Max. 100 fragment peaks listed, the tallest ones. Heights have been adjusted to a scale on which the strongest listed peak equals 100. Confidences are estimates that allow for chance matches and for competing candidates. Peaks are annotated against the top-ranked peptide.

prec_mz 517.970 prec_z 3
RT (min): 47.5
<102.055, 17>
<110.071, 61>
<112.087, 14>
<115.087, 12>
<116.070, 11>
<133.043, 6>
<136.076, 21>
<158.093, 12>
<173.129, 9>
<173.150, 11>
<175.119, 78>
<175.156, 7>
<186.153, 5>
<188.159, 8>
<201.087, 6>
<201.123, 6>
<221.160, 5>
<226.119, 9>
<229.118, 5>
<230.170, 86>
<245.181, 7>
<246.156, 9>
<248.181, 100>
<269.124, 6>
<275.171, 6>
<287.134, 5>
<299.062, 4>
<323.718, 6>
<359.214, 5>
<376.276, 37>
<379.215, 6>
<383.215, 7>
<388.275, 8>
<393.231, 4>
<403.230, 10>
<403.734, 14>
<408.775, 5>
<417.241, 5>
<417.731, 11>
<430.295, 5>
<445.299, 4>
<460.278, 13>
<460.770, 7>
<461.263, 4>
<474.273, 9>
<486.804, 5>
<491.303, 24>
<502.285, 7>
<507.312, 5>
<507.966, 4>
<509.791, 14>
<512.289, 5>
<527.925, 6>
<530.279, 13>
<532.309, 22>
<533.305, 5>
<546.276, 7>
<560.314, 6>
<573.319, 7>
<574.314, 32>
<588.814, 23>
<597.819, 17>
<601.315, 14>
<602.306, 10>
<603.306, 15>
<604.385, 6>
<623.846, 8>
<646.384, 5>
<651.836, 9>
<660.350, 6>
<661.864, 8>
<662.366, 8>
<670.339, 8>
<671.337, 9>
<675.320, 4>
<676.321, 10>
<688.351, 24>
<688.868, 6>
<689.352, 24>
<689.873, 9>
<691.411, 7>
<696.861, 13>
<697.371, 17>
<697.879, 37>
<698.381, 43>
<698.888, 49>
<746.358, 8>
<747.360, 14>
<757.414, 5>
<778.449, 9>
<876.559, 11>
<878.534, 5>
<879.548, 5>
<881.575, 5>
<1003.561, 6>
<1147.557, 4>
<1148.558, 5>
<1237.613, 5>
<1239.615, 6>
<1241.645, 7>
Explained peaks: 376.276 y1+ +K(tmt), 491.303 y2+ +D, 246.156 y2++, 604.385 y3+ +L, 691.411 y4+ +S, 778.449 y5+ +S, 1003.561 y7+ +PQ, 502.285 y7++, 393.231 b1+ +(tmt)-Y, 275.171 b2++ +R, 646.384 b3+ +P, 588.814 b8++, 474.273 y2-NH3+, 532.309 b2-NH3+, 757.414 b4-NH3+, 379.215 b4-NH3++, 512.289 precursor-NH3+++, 112.087 imm R-NH3, 136.076 imm Y, 230.170 intact tag
Peptide: (tmt)-YRPQSSLDK(tmt) [99%]
PTMs: a TMT 6/10/11-plex tag on the N-terminus and a TMT 6/10/11-plex tag on K9
Chemical formula: C63[13C]8H116N16[15N]2O20
Theoretical neutral mass: 1550.8822 Da
Backbone bonds with an ion: 8 of 8
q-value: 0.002
Protein: Apolipoprotein B (APOB, A0A8I3S4D1)
Organism: Canis lupus

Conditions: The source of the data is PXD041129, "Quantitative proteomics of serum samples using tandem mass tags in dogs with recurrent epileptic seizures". Species: Canis lupus. Conditions of this sample: material: serum. The protease used was trypsin. Which instrument? Q Exactive.